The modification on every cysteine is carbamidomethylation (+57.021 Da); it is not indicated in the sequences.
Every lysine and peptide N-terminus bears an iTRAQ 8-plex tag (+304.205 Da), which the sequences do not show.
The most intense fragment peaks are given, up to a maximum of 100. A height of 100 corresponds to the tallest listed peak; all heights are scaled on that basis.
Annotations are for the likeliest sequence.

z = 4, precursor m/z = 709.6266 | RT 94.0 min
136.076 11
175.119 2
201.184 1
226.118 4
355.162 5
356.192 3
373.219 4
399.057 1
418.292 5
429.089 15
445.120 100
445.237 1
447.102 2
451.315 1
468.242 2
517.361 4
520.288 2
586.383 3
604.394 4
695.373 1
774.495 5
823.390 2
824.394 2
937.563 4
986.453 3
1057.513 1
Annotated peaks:
136.08 → imm Y
175.12 → y1
355.16 → internal-PQE
356.19 → y3-NH3
373.22 → y3
418.29 → b1
468.24 → internal-PQEL
517.36 → b2
520.29 → y4
586.38 → b3-H2O
604.39 → b3
695.37 → internal-PQELLN
774.50 → b5
823.39 → y7
937.56 → b6
986.45 → y8
1057.51 → y9
Hits:
1. LVSIGYPQELLNFAYDSTFPTR, very high
PTMs: only the fixed ones
Molecular formula: C125[13C]7H199N30[15N]O38
Calculated monoisotopic mass: 2834.4798 Da
Bond coverage: 11 of 21
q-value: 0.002
Protein: Cytosolic purine 5'-nucleotidase (Nt5c2, D3ZMY7)
Position in protein: 77-98
Order not shown by the fragments: I4-G5, P7-F13, D16-T18, P20-T21

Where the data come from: The sample was sourced from Rattus rattus. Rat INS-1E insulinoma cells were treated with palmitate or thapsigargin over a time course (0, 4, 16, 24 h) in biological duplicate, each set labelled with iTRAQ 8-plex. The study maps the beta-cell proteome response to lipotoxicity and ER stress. Experimental condition: material: INS-1E insulinoma cells; strain: INS-1E. Protein cleavage by trypsin. Measured on LTQ Orbitrap Velos (HCD).